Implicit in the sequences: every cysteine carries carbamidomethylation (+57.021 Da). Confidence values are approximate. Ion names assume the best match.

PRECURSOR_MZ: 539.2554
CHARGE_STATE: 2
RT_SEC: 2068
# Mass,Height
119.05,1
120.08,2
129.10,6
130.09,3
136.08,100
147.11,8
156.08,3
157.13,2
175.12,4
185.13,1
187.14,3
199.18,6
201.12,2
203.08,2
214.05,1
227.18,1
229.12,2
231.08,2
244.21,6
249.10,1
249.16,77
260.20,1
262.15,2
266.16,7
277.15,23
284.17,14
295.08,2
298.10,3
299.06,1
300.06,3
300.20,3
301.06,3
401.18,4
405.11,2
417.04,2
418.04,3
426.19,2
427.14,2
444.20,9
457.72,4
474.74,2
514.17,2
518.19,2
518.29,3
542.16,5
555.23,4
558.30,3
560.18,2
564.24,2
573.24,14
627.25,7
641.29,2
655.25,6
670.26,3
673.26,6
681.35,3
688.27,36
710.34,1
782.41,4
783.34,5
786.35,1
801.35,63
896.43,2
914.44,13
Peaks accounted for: 147.11 y1 | 284.17 y2 | 444.20 y3 | 573.24 y4 | 688.27 y5 | 801.35 y6 | 401.18 y6++ | 914.44 y7 | 457.72 y7++ | 277.15 b2 | 129.10 y1-H2O | 130.09 y1-NH3 | 266.16 y2-H2O | 426.19 y3-H2O | 555.23 y4-H2O | 670.26 y5-H2O | 783.34 y6-H2O | 896.43 y7-H2O | 249.16 a2 | 199.18 internal LI-CO | 201.12 internal ID-CO | 227.18 internal LI | 229.12 internal ID | 298.10 internal CH | 405.11 internal DEC | 427.14 internal ECH | 518.19 internal IDEC | 542.16 internal DECH | 136.08 imm. Y
Possible identities: {"YLIDECHK": "confident, 99%"}
Mods: only the fixed ones
Error: +0.2 ppm
Intensity explained: 82%
Cleavages seen: 7 of 7
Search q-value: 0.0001
Protein: 1,4-alpha-glucan branching enzyme (EHI_106090, C4M384)
Order not fixed by the main ion series: none

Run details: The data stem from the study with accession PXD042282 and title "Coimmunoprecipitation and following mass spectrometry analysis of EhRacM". Sample species: Entamoeba histolytica HM-1:IMSS. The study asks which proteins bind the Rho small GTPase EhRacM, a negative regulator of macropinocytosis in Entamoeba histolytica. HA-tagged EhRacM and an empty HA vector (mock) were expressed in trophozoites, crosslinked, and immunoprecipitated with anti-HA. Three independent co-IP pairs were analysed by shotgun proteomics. Experimental condition: strain: HM-1:IMSS; material: trophozoites; genotype: empty vector (pEhEx-HA mock); treatment: DSP crosslinking; medium: BIS medium; extract: anti-HA co-immunoprecipitation eluate. Digestion was done with trypsin. Spectrometer: Orbitrap Fusion Lumos.